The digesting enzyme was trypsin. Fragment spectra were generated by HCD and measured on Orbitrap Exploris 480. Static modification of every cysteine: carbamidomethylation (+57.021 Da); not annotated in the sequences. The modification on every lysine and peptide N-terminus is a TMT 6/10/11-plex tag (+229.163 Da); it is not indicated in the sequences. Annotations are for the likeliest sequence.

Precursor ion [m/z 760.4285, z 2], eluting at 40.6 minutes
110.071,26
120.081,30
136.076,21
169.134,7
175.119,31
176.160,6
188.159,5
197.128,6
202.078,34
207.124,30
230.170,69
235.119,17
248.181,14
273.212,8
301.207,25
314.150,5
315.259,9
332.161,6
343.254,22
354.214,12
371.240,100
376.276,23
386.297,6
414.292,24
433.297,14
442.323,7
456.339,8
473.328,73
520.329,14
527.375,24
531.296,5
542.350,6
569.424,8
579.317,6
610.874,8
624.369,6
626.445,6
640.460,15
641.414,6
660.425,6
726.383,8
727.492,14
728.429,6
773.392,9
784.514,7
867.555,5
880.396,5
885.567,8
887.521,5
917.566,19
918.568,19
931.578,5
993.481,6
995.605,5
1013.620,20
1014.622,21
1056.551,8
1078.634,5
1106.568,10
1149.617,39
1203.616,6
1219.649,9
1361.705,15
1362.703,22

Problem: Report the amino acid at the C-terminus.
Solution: Arginine, written R.

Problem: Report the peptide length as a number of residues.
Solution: Residue count: 11.

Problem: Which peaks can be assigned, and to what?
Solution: 175.119 [y1 +R], 371.240 [y3 +PV], 880.396 [y7], 993.481 [y8 +L], 1106.568 [y9 +L], 1219.649 [y10 +I], 301.207 [b1 +A], 414.292 [b2 +I], 527.375 [b3 +L], 640.460 [b4 +L], 727.492 [b5 +S], 887.521 [b6 +C], 1149.617 [b8 +FD], 354.214 [y3-NH3], 273.212 [a1], 386.297 [a2], 120.081 [imm(F)], 230.170 [whole tag]

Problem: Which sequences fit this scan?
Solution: AILLSCFDPVR, confident

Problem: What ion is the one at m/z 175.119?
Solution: m/z 175.119 is identified as y1, representing the last residue (R), charge 1+.

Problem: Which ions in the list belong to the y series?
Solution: y1, y3, y7, y8, y9 and y10.

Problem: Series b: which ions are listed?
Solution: b1, b2, b3, b4, b5, b6 and b8.

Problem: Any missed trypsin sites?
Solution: Zero missed sites.